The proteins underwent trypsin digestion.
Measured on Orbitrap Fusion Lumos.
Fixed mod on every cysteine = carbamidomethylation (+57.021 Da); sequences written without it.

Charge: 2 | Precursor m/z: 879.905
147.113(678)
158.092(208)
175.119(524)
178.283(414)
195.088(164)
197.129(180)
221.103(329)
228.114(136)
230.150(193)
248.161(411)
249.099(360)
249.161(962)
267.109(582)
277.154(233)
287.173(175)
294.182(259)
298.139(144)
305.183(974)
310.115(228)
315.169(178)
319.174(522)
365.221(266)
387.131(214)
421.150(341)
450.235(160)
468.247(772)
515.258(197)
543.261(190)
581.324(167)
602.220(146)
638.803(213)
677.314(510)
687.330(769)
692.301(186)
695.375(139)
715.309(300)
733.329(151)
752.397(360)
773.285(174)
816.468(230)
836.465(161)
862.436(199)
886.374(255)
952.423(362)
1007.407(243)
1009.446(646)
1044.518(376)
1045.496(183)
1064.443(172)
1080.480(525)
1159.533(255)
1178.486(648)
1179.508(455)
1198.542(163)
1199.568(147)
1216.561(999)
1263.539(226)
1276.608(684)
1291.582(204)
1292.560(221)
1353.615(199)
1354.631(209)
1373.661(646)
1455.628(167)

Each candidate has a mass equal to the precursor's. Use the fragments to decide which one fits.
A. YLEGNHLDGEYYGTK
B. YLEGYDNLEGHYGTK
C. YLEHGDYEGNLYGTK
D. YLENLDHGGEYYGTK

C
Per candidate, the matched b and y ions number 9 for A, 8 for B, 19 for C and 8 for D.

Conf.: 0.99
Labelled peaks:
| m/z | ion |
|---|---|
| 1216.561 | y11+ |
| 305.183 | y3+ |
| 249.161 | a2+ |
| 468.247 | y4+ |
| 147.113 | y1+ |
| 1178.486 | b10+ |
| 267.109 | int. EH |
| 677.314 | y12++ |
| 248.161 | y2+ |
| 1044.518 | y9+ |
| 752.397 | y7+ |
| 249.099 | int. EH-H2O |
| 715.309 | b6+ |
| 1159.533 | y10+ |
| 1007.407 | b8+ |
| 277.154 | b2+ |
| 310.115 | int. HGD |
| 1291.582 | b11+ |
| 1353.615 | y12+ |
| 230.150 | y2-H2O+ |
| 543.261 | b4+ |
| 287.173 | y3-H2O+ |
| 1064.443 | b9+ |
| 581.324 | y5+ |
| 195.088 | int. HG |
| 1198.542 | y11-H2O+ |
| 450.235 | y4-H2O+ |
| 733.329 | y13-NH3++ |
| 695.375 | y6+ |